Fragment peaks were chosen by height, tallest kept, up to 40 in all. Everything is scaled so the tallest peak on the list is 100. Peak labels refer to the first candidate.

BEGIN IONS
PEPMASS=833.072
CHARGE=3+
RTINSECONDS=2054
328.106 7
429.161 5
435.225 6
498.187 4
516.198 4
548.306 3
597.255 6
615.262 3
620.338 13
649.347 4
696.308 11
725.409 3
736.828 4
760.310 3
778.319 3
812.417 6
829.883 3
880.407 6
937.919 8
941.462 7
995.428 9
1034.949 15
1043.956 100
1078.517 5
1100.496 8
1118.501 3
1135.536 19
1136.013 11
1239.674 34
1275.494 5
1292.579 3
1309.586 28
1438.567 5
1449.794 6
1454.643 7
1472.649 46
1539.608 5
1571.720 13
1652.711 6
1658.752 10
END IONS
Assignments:
PDDT internal: 429.161
y4: 435.225
PDDTS internal: 516.198
y5: 548.306
PDDTSV internal: 615.262
y6: 649.347
y12++: 736.828
y7: 812.417
y14++: 829.883
y15++: 880.407
y16++: 937.919
y8: 941.462
y17++: 995.428
y18-H2O++: 1034.949
y18++: 1043.956
y9: 1078.517
y19++: 1100.496
y10-NH3: 1118.501
y10: 1135.536
y20++: 1136.013
y11: 1309.586
y12-H2O: 1454.643
y12: 1472.649
y13: 1571.720
y14: 1658.752
Proposed peptide: IIALPDDTSVYC(+71.04)GHEYTLSNSK, good
Formula: C109H169N27O38S | Matched intensity: 75% | Backbone bonds with an ion: 17 of 21 | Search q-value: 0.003 | Precursor neutral mass: 2496.194 Da | Residues the ladder does not order: S19-K22

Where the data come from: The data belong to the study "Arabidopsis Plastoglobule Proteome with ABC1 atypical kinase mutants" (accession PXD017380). Organism of origin: Arabidopsis thaliana. For digestion, trypsin was used. Recorded on Q Exactive.